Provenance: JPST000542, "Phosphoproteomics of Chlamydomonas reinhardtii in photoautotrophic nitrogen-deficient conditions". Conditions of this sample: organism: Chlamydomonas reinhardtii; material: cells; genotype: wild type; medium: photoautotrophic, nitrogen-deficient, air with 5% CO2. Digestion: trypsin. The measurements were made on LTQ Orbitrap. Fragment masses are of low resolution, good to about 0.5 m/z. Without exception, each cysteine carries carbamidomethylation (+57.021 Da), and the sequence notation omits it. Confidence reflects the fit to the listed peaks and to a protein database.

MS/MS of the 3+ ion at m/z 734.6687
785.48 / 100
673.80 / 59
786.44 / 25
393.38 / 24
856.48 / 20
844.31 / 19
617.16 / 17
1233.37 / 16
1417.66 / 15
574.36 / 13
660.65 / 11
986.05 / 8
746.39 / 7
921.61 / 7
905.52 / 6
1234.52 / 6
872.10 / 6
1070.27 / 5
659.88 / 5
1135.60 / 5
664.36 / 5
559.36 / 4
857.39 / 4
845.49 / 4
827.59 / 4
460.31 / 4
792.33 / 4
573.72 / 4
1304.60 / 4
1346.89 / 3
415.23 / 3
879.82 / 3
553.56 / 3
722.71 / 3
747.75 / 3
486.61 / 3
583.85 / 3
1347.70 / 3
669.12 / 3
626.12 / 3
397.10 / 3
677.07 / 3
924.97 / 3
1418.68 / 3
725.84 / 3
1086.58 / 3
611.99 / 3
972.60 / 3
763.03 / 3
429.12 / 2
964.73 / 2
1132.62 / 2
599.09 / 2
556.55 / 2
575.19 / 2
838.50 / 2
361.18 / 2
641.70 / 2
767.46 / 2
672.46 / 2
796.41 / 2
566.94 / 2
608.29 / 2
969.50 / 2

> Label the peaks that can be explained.
y3	361.18
y4	460.31
y5	559.36
y7	785.48
y7++	393.38
y8	856.48
y9	969.50
y10	1132.62
y10++	566.94
b7	844.31
b10	1233.37
b10++	617.16
b11++	673.80
b12	1417.66
b16++	921.61
b17++	986.05
y7-H2O	767.46
y8-H2O	838.50
b4-H3PO4	415.23
b7-H3PO4	746.39
b10-H3PO4	1135.60
b12-H3PO4++	660.65
y7 isotope	786.44
y8 isotope	857.39
b10 isotope	1234.52
b12 isotope	1418.68

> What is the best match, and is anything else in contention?
AFT[+79.9663]LCGNPEYLAPEVVEGR (prob. 99%)

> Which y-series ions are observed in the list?
y3, y4, y5, y7, y8, y9 and y10.

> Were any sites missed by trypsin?
No missed sites.

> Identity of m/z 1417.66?
m/z 1417.66 is identified as b12, representing the first 12 residues (AFTLCGNPEYLA), charge 1+.